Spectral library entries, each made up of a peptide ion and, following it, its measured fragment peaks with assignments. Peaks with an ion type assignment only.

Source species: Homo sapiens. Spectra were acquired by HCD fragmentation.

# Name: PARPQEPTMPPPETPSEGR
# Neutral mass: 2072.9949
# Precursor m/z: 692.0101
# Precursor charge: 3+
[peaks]
{167.117, 21} <int. PP-CO>|{181.097, 23} <y3^2>|{195.114, 49} <int. PP>|{199.109, 33} <int. PT>|{226.119, 20} <int. PQ>|{227.104, 24} <int. EP>|{232.142, 68} <y2>|{273.139, 12} <y5^2>|{325.200, 45} <b3>|{328.152, 19} <int. EPT>
{340.181, 27} <b6^2>|{355.162, 19} <int. PQE>|{388.709, 44} <b7^2>|{427.705, 17} <y8-H2O^2>|{430.226, 94} <b8-H2O^2>|{436.711, 129} <y8^2>|{439.232, 89} <b8^2>|{485.239, 583} <y9^2>|{495.748, 39} <b9-H2O^2>|{504.754, 90} <b9^2>
{524.760, 18} <y10-H2O^2>|{533.766, 1000} <y10^2>|{544.273, 27} <b10-H2O^2>|{545.273, 103} <y5>|{550.314, 22} <b5>|{553.279, 64} <b10^2>|{599.286, 18} <y11^2>|{601.804, 20} <b11^2>|{602.301, 23} <b11^2 M+1>|{646.321, 92} <y6>
{651.362, 23} <a6>|{679.356, 118} <b6>|{775.364, 45} <y7>|{849.464, 20} <a8>|{859.448, 89} <b8-H2O>|{872.415, 421} <y8>|{877.458, 154} <b8>|{969.469, 425} <y9>|{980.503, 257} <a9>|{990.493, 25} <b9-H2O>
{1008.499, 648} <b9>|{1066.522, 281} <y10>|{1105.551, 14} <b10>
$$$$
Conf.: 99%

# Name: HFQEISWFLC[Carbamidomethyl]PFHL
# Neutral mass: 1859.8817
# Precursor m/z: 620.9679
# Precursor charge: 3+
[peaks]
{102.055, 37} <imm. E>|{110.072, 293} <imm. H>|{120.081, 1000} <imm. F>|{133.043, 156} <imm. C(cam)>|{159.092, 829} <imm. W>|{173.129, 45} <int. IS-CO>|{201.123, 52} <int. IS>|{246.124, 39} <int. SW-CO>|{257.142, 36} <y4^2>|{269.160, 338} <y2>
{274.120, 130} <int. SW>|{285.134, 179} <b2>|{337.162, 49} <y5^2>|{371.678, 55} <b6^2>|{382.187, 49} <int. PFH>|{416.230, 98} <y3>|{421.188, 46} <int. SWF>|{455.715, 56} <b7-H2O^2>|{495.270, 42} <y4-H2O>|{513.283, 522} <y4>
{542.234, 375} <b4>|{655.314, 407} <b5>|{673.316, 412} <y5>|{724.341, 329} <b6-H2O>|{742.350, 366} <b6>|{786.396, 380} <y6>|{910.418, 172} <b7-H2O>|{928.438, 224} <b7>|{933.462, 233} <y7>|{1058.481, 44} <b8-NH3>
{1075.495, 198} <b8>|{1206.592, 39} <y9>
$$$$
Conf.: 99%

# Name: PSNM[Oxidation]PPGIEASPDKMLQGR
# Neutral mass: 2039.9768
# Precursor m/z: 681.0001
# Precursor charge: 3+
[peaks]
{155.082, 226} <int. PG>|{157.097, 324} <a2>|{158.092, 76} <y1-NH3>|{167.082, 87} <b2-H2O>|{175.119, 271} <y1>|{185.092, 372} <b2>|{186.088, 74} <int. QG>|{213.087, 179} <int. PD>|{232.141, 168} <y2>|{243.134, 86} <int. IE>
{252.134, 95} <int. PPG>|{262.086, 249} <int. NM[Oxidation]>|{281.123, 301} <b3-H2O>|{299.135, 648} <b3>|{341.181, 171} <int. PDK>|{360.199, 235} <y3>|{365.218, 250} <int. PPGI>|{382.173, 319} <b4-CH4SO>|{397.208, 150} <int. PGIE>|{446.171, 605} <b4>
{472.751, 268} <y8^2>|{473.288, 568} <y4>|{479.226, 89} <b5-CH4SO>|{494.261, 291} <int. PPGIE>|{604.327, 758} <y5>|{633.303, 91} <b7-CH4SO>|{697.300, 254} <b7>|{701.358, 78} <y13^2>|{732.419, 938} <y6>|{749.896, 404} <y14^2>
{798.416, 1000} <y15^2>|{847.444, 190} <y7>|{939.431, 72} <b9>|{944.498, 641} <y8>|{1031.529, 312} <y9>|{1102.567, 224} <y10>|{1231.610, 194} <y11>|{1232.608, 214} <y11 M+1>|{1498.774, 86} <y14>|{1499.786, 156} <y14 M+1>
$$$$
Conf.: 99%